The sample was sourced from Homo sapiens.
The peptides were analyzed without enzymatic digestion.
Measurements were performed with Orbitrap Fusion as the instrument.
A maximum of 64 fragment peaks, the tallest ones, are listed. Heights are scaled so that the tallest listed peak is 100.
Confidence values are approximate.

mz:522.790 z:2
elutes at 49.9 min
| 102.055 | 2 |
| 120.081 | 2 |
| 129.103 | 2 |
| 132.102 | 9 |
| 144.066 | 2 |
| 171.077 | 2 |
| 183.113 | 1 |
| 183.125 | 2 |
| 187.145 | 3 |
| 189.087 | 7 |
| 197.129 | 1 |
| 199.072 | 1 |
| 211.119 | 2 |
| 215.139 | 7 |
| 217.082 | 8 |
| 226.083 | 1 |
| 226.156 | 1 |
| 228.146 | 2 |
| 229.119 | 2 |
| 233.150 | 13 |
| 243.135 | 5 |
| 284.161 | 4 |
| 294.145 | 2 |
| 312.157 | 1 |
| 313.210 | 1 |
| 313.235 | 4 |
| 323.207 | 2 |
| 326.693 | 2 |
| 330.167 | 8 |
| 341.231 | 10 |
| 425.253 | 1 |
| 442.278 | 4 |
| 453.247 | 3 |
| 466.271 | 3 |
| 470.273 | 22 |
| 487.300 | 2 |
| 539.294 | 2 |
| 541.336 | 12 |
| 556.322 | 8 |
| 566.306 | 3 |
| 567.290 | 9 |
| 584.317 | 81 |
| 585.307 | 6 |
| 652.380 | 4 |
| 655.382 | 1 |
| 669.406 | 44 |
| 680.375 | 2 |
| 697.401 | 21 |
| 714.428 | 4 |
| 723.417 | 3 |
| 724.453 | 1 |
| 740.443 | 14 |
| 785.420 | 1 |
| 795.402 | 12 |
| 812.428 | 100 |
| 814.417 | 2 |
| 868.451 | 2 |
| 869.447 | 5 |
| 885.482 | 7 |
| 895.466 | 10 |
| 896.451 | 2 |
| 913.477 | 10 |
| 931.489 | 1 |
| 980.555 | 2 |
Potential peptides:
1. RAIENIDTL | very strong
Chemical formula: C44H77N13O16 | Matched intensity: 81% | Bonds covered: 7 of 8 | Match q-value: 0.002 | Taxon: Homo sapiens | Order not shown by the fragments: R1-A2
Labelled peaks:
| 102.055 | 2 | "immonium E"
| 120.081 | 2 | "unknown"
| 129.103 | 2 | "unknown"
| 132.102 | 9 | "y1"
| 144.066 | 2 | "unknown"
| 171.077 | 2 | "unknown"
| 183.113 | 1 | "unknown"
| 183.125 | 2 | "unknown"
| 187.145 | 3 | "unknown"
| 189.087 | 7 | "internal DT-28"
| 197.129 | 1 | "unknown"
| 199.072 | 1 | "internal DT-18"
| 211.119 | 2 | "b2-17"
| 215.139 | 7 | "y2-18"
| 217.082 | 8 | "internal DT"
| 226.083 | 1 | "unknown"
| 226.156 | 1 | "unknown"
| 228.146 | 2 | "b2"
| 229.119 | 2 | "internal ID"
| 233.150 | 13 | "y2"
| 243.135 | 5 | "internal IE"
| 284.161 | 4 | "unknown"
| 294.145 | 2 | "unknown"
| 312.157 | 1 | "unknown"
| 313.210 | 1 | "unknown"
| 313.235 | 4 | "a3"
| 323.207 | 2 | "unknown"
| 326.693 | 2 | "unknown"
| 330.167 | 8 | "y3-18"
| 341.231 | 10 | "b3"
| 425.253 | 1 | "unknown"
| 442.278 | 4 | "a4"
| 453.247 | 3 | "b4-17"
| 466.271 | 3 | "unknown"
| 470.273 | 22 | "b4"
| 487.300 | 2 | "unknown"
| 539.294 | 2 | "unknown"
| 541.336 | 12 | "unknown"
| 556.322 | 8 | "a5"
| 566.306 | 3 | "b5-18"
| 567.290 | 9 | "b5-17"
| 584.317 | 81 | "b5"
| 585.307 | 6 | "unknown"
| 652.380 | 4 | "unknown"
| 655.382 | 1 | "unknown"
| 669.406 | 44 | "a6"
| 680.375 | 2 | "b6-17"
| 697.401 | 21 | "b6"
| 714.428 | 4 | "unknown"
| 723.417 | 3 | "unknown"
| 724.453 | 1 | "unknown"
| 740.443 | 14 | "unknown"
| 785.420 | 1 | "unknown"
| 795.402 | 12 | "b7-17"
| 812.428 | 100 | "b7"
| 814.417 | 2 | "unknown"
| 868.451 | 2 | "unknown"
| 869.447 | 5 | "unknown"
| 885.482 | 7 | "a8"
| 895.466 | 10 | "b8-18"
| 896.451 | 2 | "b8-17"
| 913.477 | 10 | "b8"
| 931.489 | 1 | "unknown"
| 980.555 | 2 | "unknown"